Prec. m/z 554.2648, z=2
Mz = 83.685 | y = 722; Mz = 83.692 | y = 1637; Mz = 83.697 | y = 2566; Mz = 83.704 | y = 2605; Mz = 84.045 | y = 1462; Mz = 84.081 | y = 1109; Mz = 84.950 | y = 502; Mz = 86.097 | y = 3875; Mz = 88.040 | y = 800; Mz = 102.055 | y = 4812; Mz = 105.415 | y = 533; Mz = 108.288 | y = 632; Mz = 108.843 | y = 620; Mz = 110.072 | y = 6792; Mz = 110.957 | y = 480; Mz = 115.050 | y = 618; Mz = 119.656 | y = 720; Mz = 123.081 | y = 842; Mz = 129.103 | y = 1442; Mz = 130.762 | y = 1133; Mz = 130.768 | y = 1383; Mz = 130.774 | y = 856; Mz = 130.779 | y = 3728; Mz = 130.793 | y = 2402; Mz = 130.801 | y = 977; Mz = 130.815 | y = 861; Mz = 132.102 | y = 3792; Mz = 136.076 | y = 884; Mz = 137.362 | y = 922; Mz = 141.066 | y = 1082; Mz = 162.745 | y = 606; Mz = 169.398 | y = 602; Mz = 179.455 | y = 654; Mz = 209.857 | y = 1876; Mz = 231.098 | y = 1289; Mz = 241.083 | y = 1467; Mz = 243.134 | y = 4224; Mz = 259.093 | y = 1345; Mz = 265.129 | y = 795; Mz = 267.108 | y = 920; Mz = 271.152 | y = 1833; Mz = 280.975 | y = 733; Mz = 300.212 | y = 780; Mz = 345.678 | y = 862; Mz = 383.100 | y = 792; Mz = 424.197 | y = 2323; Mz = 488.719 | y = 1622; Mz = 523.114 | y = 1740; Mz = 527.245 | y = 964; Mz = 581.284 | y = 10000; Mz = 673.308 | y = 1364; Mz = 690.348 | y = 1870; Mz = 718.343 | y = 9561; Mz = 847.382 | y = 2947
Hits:
1) NRFYHEEL	99%
Modified residues: none | Elemental formula: C50H70N14O15 | Calculated mass: 1106.5145 Da | Precursor error: +0.5 ppm | Share of listed intensity explained: 61% | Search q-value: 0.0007 | Protein: Splicing factor C9orf78 (C9orf78, Q9NZ63) | Organism: Homo sapiens | Neutral mass: 1106.515 Da
Matched peaks:
Mz = 83.685 | y = 722 | ann = ?; Mz = 83.692 | y = 1637 | ann = ?; Mz = 83.697 | y = 2566 | ann = ?; Mz = 83.704 | y = 2605 | ann = ?; Mz = 84.045 | y = 1462 | ann = immonium E-H2O; Mz = 84.081 | y = 1109 | ann = ?; Mz = 84.950 | y = 502 | ann = ?; Mz = 86.097 | y = 3875 | ann = immonium L/I; Mz = 88.040 | y = 800 | ann = ?; Mz = 102.055 | y = 4812 | ann = immonium E; Mz = 105.415 | y = 533 | ann = ?; Mz = 108.288 | y = 632 | ann = ?; Mz = 108.843 | y = 620 | ann = ?; Mz = 110.072 | y = 6792 | ann = immonium H; Mz = 110.957 | y = 480 | ann = ?; Mz = 115.050 | y = 618 | ann = ?; Mz = 119.656 | y = 720 | ann = ?; Mz = 123.081 | y = 842 | ann = ?; Mz = 129.103 | y = 1442 | ann = ?; Mz = 130.762 | y = 1133 | ann = ?; Mz = 130.768 | y = 1383 | ann = ?; Mz = 130.774 | y = 856 | ann = ?; Mz = 130.779 | y = 3728 | ann = ?; Mz = 130.793 | y = 2402 | ann = ?; Mz = 130.801 | y = 977 | ann = ?; Mz = 130.815 | y = 861 | ann = ?; Mz = 132.102 | y = 3792 | ann = y1; Mz = 136.076 | y = 884 | ann = immonium Y; Mz = 137.362 | y = 922 | ann = ?; Mz = 141.066 | y = 1082 | ann = ?; Mz = 162.745 | y = 606 | ann = ?; Mz = 169.398 | y = 602 | ann = ?; Mz = 179.455 | y = 654 | ann = ?; Mz = 209.857 | y = 1876 | ann = ?; Mz = 231.098 | y = 1289 | ann = internal-EE-CO; Mz = 241.083 | y = 1467 | ann = internal-EE-H2O; Mz = 243.134 | y = 4224 | ann = y2-H2O; Mz = 259.093 | y = 1345 | ann = internal-EE; Mz = 265.129 | y = 795 | ann = ?; Mz = 267.108 | y = 920 | ann = internal-HE; Mz = 271.152 | y = 1833 | ann = b2; Mz = 280.975 | y = 733 | ann = ?; Mz = 300.212 | y = 780 | ann = ?; Mz = 345.678 | y = 862 | ann = ?; Mz = 383.100 | y = 792 | ann = ?; Mz = 424.197 | y = 2323 | ann = b6++; Mz = 488.719 | y = 1622 | ann = b7++; Mz = 523.114 | y = 1740 | ann = ?; Mz = 527.245 | y = 964 | ann = y4; Mz = 581.284 | y = 10000 | ann = b4; Mz = 673.308 | y = 1364 | ann = ?; Mz = 690.348 | y = 1870 | ann = a5; Mz = 718.343 | y = 9561 | ann = b5; Mz = 847.382 | y = 2947 | ann = b6

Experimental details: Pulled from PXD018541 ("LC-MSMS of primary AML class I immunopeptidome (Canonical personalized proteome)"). Species of origin: Homo sapiens. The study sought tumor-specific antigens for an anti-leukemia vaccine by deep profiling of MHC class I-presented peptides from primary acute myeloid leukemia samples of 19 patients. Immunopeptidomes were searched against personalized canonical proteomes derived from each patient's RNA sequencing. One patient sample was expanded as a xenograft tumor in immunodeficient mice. Sample details: material: leukemic blasts; clinical group: acute myeloid leukemia; extract: MHC class I peptides. The workflow contained no protease digestion step. Mass spectrometer used: Q Exactive HF.